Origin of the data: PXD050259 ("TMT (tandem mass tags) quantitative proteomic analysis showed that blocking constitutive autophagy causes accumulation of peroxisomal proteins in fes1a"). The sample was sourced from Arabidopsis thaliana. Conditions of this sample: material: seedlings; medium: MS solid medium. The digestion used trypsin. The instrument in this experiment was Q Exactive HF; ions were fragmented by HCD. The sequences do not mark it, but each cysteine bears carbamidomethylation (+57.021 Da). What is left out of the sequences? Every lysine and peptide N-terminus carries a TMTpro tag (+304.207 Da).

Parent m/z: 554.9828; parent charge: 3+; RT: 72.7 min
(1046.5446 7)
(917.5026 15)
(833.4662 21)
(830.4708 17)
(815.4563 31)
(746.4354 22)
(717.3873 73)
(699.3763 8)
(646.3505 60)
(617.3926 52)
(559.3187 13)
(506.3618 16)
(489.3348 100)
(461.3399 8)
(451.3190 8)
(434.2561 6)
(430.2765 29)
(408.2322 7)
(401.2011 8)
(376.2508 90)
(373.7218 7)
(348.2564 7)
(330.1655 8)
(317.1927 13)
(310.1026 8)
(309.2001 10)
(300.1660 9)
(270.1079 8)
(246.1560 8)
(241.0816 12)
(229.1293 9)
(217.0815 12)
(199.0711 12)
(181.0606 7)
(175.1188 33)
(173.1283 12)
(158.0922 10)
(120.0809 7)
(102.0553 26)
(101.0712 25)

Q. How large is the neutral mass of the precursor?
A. 1661.927 Da [(m/z − 1.00728) × 3].

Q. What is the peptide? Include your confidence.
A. ALQESLASELAAR
How sure: 99%

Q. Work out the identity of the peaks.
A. 101.0712 [Imm-Q] | 102.0553 [Imm-E] | 158.0922 [y1-NH3] | 175.1188 [y1] | 199.0711 [internal ES-H2O] | 217.0815 [internal ES] | 229.1293 [y2-NH3] | 246.1560 [y2] | 300.1660 [y3-NH3] | 317.1927 [y3] | 330.1655 [internal ESL] | 348.2564 [a1] | 376.2508 [b1] | 401.2011 [internal ESLA] | 430.2765 [y4] | 461.3399 [a2] | 489.3348 [b2] | 559.3187 [y5] | 617.3926 [b3] | 646.3505 [y6] | 699.3763 [y7-H2O] | 717.3873 [y7] | 746.4354 [b4] | 815.4563 [b5-H2O] | 830.4708 [y8] | 833.4662 [b5] | 917.5026 [y9] | 1046.5446 [y10]

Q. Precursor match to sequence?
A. Theory gives m/z 554.9830; the error is then -0.4 ppm.

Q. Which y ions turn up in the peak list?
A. y1, y2, y3, y4, y5, y6, y7, y8, y9 and y10.